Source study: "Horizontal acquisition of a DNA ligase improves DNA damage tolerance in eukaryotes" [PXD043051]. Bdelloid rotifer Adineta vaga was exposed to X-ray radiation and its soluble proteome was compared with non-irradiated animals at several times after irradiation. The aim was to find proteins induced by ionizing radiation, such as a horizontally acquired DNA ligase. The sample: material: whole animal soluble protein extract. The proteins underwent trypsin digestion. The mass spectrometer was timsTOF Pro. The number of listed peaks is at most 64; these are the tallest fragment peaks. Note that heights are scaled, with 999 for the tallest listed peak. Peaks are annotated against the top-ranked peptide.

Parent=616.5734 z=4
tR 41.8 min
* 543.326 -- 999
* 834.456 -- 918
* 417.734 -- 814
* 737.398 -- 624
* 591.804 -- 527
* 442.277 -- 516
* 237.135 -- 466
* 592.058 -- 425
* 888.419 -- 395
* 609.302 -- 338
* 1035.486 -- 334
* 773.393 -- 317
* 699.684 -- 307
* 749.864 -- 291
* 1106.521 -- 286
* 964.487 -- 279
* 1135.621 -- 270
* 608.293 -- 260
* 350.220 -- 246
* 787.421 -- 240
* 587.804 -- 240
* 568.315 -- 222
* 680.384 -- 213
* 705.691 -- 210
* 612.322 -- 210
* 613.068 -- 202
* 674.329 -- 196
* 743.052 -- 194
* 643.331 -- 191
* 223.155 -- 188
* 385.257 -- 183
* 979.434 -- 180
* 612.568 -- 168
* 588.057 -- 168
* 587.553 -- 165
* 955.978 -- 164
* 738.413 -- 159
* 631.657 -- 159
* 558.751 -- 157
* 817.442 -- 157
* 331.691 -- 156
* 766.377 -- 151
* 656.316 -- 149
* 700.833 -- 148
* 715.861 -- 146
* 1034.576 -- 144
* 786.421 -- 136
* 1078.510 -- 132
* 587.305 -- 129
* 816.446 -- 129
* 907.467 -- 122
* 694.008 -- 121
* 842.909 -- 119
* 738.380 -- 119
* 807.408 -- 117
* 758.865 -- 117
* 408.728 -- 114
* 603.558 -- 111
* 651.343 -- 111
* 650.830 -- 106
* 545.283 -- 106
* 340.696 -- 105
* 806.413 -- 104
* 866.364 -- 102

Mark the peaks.
385.257  y3 +PIR
442.277  y4 +G
543.326  y5 +T
680.384  y6 +H
340.696  y6^2
737.398  y7 +G
834.456  y8 +P
417.734  y8^2
1034.576  y10 +SL
1135.621  y11 +T
568.315  y11^2
786.421  y15^2
907.467  y17^2 +NQ
964.487  y18^2 +N
643.331  y18^3
743.052  y20^3 +LW
591.804  y21^4 +H
237.135  b2 +VH
350.220  b3 +L
1078.510  b9
608.293  b10^2 +H
758.865  b13^2 +ITS
331.691  y6-18^2
816.446  y8-18
817.442  y8-17
408.728  y8-18^2
955.978  y18-17^2
656.316  b11-17^2
749.864  b13-18^2
806.413  b14-18^2
612.322  precursor-17^4
592.058  y21^4 M+1
612.568  precursor-17^4 M+1

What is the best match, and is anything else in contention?
VHLWNNQGEHITSLPGHTGPIR (very strong)